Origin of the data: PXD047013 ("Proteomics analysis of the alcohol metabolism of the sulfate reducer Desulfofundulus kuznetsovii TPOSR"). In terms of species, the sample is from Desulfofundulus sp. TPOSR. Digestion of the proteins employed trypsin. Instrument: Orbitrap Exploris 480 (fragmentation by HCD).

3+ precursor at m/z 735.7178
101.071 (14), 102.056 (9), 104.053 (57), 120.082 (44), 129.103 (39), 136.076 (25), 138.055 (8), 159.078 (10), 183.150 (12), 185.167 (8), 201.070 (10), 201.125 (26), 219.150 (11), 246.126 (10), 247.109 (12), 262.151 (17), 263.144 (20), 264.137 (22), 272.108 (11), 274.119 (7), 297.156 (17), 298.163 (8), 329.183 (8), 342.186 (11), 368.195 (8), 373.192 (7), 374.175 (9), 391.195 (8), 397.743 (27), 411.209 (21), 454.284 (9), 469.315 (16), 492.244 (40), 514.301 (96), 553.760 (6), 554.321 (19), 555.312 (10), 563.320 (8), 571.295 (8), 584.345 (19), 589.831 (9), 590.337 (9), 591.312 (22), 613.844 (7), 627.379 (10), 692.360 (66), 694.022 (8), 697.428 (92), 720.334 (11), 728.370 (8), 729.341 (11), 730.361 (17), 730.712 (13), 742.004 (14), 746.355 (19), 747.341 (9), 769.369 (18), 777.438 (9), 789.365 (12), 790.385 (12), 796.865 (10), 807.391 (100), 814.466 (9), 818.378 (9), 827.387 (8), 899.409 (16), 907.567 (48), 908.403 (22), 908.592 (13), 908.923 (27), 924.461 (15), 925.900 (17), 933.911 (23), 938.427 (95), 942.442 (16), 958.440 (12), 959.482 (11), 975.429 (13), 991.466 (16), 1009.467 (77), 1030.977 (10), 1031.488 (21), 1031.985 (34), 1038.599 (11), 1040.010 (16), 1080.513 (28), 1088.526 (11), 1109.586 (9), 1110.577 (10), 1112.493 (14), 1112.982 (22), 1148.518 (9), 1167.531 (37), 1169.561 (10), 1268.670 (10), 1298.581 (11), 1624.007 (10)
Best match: DIKLNIPLMSAAMDTVTESR (very strong, 99%)
Modifications: none
Chemical formula: C93H161N25O32S2
Precursor mass error: +6.1 ppm
Matched intensity: 49%
Bond coverage: 14 of 19
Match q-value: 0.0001
Neutral mass: 2204.132 Da
Stretches of unproven order: D1-N5, S19-R20
Peak labels:
102.056,Imm-E
104.053,Imm-M
159.078,internal SA
201.125,a2
262.151,y2
342.186,internal PLM
391.195,y3
397.743,b7²⁺
454.284,b8²⁺
469.315,internal IKLN
492.244,y4
554.321,b10-H2O²⁺
563.320,b10²⁺
571.295,internal PLMSAA
584.345,b5
589.831,b11-H2O²⁺
590.337,b11-NH3²⁺
591.312,y5
692.360,y6
697.428,b6
746.355,y14-NH3²⁺
789.365,y7-H2O
807.391,y7
907.567,b8
938.427,y8
991.466,y9-H2O
1009.467,y9
1038.599,b9
1080.513,y10
1167.531,y11
1298.581,y12